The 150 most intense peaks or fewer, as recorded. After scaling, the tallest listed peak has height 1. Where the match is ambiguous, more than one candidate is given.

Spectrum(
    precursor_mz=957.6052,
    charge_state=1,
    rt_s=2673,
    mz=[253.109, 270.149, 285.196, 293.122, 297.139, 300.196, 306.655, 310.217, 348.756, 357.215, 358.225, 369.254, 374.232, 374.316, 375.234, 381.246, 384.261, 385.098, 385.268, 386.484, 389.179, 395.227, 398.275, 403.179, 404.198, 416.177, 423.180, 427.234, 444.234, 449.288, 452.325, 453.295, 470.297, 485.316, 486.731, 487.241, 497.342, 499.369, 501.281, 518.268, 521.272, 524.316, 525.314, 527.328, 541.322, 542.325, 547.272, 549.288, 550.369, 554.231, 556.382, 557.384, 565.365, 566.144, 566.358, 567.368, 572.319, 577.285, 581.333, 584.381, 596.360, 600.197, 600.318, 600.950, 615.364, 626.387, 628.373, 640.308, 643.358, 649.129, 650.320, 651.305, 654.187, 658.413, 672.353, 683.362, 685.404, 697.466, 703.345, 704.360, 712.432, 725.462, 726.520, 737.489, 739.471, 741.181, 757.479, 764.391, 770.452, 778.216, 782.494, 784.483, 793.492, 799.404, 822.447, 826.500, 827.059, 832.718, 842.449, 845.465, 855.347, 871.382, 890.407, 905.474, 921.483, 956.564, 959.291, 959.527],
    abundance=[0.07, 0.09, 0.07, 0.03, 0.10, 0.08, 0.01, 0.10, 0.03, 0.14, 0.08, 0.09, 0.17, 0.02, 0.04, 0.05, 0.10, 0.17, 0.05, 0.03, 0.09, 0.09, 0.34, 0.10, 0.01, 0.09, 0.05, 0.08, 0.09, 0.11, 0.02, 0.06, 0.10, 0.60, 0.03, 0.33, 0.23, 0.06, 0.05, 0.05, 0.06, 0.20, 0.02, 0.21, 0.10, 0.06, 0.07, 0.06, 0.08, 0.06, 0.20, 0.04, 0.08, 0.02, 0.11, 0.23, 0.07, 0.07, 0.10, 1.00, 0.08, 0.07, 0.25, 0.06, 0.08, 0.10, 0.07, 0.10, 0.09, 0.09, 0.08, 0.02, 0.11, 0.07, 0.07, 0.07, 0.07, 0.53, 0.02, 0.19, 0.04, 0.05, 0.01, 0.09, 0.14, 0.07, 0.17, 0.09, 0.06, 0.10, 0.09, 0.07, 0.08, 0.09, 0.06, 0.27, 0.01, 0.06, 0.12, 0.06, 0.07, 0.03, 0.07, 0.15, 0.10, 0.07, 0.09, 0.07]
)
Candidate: TVVGKVLEI
How sure: near certain, 98%
Mods: none | Error: +7.6 ppm | Source protein: R3H domain-containing protein 1 (R3HDM1, Q15032) | Residues: 981-989 | Organism: Homo sapiens | Precursor neutral mass: 956.598 Da | Residues the ladder does not order: T1-V2
Peak assignments: 374.232 [y3]; 658.413 [y6]; 757.479 [y7]; 300.196 [b3]; 357.215 [b4]; 485.316 [b5]; 584.381 [b6]; 697.466 [b7]; 826.500 [b8]; 739.471 [y7-H2O]; 566.358 [b6-H2O]; 567.368 [b6-NH3]; 556.382 [a6]; 285.196 [internal VGK]; 384.261 [internal VVGK]; 398.275 [internal GKVL]; 470.297 [internal KVLE]; 375.234 [y3 13C]; 385.268 [internal VVGK 13C]; 557.384 [a6 13C]

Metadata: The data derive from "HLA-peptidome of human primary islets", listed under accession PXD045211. Sample from Homo sapiens. Recorded for this sample: material: pancreatic islets; clinical group: non-diabetic donor; treatment: none (untreated); extract: HLA class I-bound peptides (W6/32 immunoprecipitation). The samples were not digested with a protease. These spectra were measured on timsTOF SCP.